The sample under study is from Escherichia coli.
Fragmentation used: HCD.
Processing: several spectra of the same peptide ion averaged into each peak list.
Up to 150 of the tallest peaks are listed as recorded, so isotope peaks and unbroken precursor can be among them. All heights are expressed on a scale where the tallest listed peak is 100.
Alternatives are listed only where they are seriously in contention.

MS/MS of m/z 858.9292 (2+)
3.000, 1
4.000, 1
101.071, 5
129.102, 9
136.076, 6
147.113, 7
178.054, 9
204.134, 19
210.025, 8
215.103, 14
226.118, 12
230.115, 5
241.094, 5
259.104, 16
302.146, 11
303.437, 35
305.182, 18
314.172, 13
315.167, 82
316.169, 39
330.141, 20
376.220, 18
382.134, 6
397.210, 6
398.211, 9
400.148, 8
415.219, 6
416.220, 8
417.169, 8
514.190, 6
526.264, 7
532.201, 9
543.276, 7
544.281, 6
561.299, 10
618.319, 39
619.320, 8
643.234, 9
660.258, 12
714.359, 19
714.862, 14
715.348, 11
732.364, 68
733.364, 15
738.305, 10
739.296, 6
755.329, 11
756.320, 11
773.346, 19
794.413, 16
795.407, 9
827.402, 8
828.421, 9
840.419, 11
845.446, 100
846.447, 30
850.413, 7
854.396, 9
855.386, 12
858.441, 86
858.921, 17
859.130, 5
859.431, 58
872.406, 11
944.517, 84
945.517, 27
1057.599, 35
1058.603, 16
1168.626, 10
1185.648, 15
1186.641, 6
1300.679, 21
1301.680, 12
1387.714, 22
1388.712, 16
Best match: GSNASDQLVINGGQATGK (prob. 99%)
Mods: none
Bonds covered: 14 of 17
Order not shown by the fragments: G1-N3, G13-Q14
Fragment matches:
147.113  y1+
204.134  y2+
305.182  y3+
376.220  y4+
561.299  y6+
618.319  y7+
732.364  y8+
845.446  y9+
944.517  y10+
1057.599  y11+
1185.648  y12+
1300.679  y13+
1387.714  y14+
259.104  b3+
330.141  b4+
417.169  b5+
532.201  b6+
660.258  b7+
773.346  b8+
872.406  b9+
129.102  y1-H2O+
714.359  y8-H2O+
828.421  y9-NH3+
1168.626  y12-NH3+
241.094  b3-H2O+
400.148  b5-NH3+
514.190  b6-H2O+
643.234  b7-NH3+
755.329  b8-H2O+
756.320  b8-NH3+
854.396  b9-H2O+
855.386  b9-NH3+
302.146  a4+
850.413  parent-NH3++
858.921  parent++
230.115  internal ATG
101.071  immonium Q
619.320  y7+ iso1
733.364  y8+ iso1
846.447  y9+ iso1
945.517  y10+ iso1
1058.603  y11+ iso1
1186.641  y12+ iso1
1301.680  y13+ iso1
1388.712  y14+ iso1